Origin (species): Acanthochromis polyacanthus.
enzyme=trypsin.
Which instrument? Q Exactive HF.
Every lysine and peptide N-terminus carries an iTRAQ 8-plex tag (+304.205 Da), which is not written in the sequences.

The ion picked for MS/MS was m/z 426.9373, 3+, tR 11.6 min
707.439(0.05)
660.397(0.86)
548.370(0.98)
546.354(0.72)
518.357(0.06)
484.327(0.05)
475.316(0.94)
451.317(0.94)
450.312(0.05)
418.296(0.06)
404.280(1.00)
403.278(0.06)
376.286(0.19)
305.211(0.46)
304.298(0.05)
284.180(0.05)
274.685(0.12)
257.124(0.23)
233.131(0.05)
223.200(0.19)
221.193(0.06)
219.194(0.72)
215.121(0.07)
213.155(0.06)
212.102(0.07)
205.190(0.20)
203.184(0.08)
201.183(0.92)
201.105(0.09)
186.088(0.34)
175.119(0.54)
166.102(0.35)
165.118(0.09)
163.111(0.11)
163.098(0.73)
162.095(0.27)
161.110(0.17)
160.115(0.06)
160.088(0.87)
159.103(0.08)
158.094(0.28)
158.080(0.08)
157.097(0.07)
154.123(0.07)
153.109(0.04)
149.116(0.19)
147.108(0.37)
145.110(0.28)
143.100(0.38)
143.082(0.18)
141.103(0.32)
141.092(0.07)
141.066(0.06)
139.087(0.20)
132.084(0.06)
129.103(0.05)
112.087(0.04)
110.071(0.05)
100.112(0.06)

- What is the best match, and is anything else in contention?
  VAANAPK (confident)

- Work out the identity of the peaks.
  - int(AAN), 257.124
- y2++, 274.685
- whole tag, 305.211
- a1, 376.286
- b1, 404.280
- y1, 451.317
- b2, 475.316
- a3, 518.357
- b3, 546.354
- y2, 548.370
- b4, 660.397

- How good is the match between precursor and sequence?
  By calculation the m/z is 426.9378, which means an error of -1.3 ppm.

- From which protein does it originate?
  Clathrin heavy chain (A0A3Q1ERI7), residues 384 to 390 (other genes whose proteins hold it: 6).

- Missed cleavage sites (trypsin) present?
  Missed sites: 0.

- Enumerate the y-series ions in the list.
  y1 and y2.